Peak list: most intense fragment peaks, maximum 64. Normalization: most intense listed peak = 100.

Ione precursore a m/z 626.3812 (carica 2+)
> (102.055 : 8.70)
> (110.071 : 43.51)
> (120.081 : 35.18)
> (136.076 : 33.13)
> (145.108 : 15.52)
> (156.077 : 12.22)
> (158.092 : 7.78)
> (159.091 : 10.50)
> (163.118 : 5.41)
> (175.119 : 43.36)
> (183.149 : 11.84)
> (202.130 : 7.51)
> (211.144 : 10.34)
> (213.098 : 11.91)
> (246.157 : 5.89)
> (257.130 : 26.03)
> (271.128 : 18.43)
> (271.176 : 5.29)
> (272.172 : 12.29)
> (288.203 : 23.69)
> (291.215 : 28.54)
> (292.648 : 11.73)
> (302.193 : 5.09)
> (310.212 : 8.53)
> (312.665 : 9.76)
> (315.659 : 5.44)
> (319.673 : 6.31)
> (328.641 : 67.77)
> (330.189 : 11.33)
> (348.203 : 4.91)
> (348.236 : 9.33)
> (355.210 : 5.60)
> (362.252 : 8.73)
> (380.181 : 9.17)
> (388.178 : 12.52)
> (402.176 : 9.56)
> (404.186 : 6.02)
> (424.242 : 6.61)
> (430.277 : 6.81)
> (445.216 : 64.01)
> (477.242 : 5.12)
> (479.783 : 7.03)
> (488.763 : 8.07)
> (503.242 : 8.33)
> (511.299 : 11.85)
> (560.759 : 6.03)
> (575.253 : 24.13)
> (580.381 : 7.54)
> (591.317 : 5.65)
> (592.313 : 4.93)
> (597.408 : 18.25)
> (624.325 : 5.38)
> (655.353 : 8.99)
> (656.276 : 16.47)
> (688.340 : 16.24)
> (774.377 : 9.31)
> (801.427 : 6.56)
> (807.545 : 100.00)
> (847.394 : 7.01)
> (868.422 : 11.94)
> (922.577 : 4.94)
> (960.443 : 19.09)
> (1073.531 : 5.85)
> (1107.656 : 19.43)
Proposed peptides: {"(itraq4)-GQDPIPIVLR": 0.99}
Modifications: an iTRAQ 4-plex tag on the N-terminus | Chemical formula: C54[13C]3H98N15[15N]O15 | Theoretical neutral mass: 1250.7469 Da | Matched intensity: 34% | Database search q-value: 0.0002 | Protein: Rho GTPase-activating protein 1 (Arhgap1, Q5FWK3) | Protein's organism: Mus musculus | Order not fixed by the main ion series: P4-I5, P6-V8
Marked peaks: tag ion 145.108 | y1-NH3 158.092 | y1 175.119 | b1 202.130 | y2-NH3 271.176 | y2 288.203 | a2 302.193 | internal PIV 310.212 | b2 330.189 | b3 445.216 | y5-NH3 580.381 | y5 597.408 | b5 655.353 | y7 807.545 | y8 922.577

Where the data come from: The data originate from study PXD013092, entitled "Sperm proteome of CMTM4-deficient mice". The sample is from Mus musculus. Sample details: material: sperm; itraq mix: Cmtm4 knockout and wild type. Proteins were proteolysed with trypsin. Spectra from Q Exactive.